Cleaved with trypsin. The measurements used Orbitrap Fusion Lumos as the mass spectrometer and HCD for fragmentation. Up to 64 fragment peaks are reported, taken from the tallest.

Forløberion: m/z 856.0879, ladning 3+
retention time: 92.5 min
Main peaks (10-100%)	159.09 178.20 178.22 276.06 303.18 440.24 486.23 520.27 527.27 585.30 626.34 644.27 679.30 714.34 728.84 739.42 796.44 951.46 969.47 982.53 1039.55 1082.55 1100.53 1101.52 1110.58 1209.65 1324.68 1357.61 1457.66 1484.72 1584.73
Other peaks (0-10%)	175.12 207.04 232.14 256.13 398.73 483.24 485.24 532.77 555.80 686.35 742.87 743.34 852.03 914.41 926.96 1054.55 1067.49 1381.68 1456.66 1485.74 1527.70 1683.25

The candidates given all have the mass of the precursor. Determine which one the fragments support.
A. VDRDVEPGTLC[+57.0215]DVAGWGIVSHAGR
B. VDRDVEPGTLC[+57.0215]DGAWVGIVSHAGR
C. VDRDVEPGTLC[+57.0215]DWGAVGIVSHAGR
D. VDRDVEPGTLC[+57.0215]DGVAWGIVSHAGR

The answer is A.

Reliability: almost certain, 99%
Identified fragments:
159.09 → imm W
175.12 → y1
232.14 → y2
256.13 → internal-PGT
276.06 → internal-C[+57.0215]D
303.18 → y3
398.73 → y8^2+
440.24 → y4
485.24 → b9^2+
486.23 → b4
520.27 → y10^2+
527.27 → y5
532.77 → b10-H2O^2+
555.80 → y11^2+
585.30 → b5
626.34 → y6
644.27 → internal-PGTLC[+57.0215]D
679.30 → b12^2+
686.35 → a6
714.34 → b6
728.84 → b13^2+
739.42 → y7
742.87 → y14^2+
796.44 → y8
914.41 → b17^2+
926.96 → y18^2+
951.46 → b9-H2O
969.47 → b9
982.53 → y9
1039.55 → y10
1082.55 → b10
1110.58 → y11
1209.65 → y12
1324.68 → y13
1357.61 → b12
1456.66 → b13
1457.66 → b13 M+1
1484.72 → y14
1527.70 → b14
1584.73 → b15